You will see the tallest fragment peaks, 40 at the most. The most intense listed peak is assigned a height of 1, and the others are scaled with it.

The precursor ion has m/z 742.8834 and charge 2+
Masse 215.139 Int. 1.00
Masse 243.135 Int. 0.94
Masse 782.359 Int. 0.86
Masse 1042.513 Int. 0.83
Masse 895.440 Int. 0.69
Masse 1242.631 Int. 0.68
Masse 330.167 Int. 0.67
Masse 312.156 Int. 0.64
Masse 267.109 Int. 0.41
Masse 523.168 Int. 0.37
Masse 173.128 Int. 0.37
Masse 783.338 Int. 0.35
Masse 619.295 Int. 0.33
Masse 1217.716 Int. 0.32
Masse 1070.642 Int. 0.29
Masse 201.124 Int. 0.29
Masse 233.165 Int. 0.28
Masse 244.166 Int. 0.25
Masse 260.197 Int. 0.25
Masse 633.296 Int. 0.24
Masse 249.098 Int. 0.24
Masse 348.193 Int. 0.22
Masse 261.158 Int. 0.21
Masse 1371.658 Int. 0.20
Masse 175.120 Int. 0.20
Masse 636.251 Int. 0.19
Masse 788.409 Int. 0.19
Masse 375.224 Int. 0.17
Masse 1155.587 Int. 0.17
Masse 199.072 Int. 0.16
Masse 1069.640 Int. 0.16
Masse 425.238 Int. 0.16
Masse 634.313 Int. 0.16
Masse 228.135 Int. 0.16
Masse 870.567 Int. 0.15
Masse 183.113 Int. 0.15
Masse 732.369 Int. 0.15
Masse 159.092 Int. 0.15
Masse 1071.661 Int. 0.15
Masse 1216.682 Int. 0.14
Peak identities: y2+ +IK 260.197, y3+ +D 375.224, y5+ +DE 619.295, y6+ +Y 782.359, y7+ +I 895.440, y8+ +F 1042.513, y9+ +L 1155.587, y10+ +S 1242.631, y11+ +E 1371.658, b2+ +IE 243.135, b3+ +S 330.167, b3-H2O+ 312.156, b4-H2O+ 425.238, a2+ 215.139, int SL-CO 173.128, int SL-H2O 183.113, int SL 201.124, int LF-CO 233.165, int LF 261.158, int SLF 348.193, int YDED 523.168
Top candidate: IESLFIYDEDIK
Estimated confidence: 0.99
Calculated monoisotopic mass: 1483.7446 Da
Intensity explained: 70%
Backbone bonds with an ion: 9 of 11
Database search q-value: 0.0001

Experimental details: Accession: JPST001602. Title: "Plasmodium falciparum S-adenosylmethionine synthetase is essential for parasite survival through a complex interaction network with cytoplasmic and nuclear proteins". The sample: organism: Plasmodium falciparum; strain: NF54; extract: streptavidin pull-down of biotinylated proteins; method: nanoLC-MS/MS Orbitrap Exploris 480 DDA positive mode. Protease: trypsin. MS2 fragmentation method: HCD.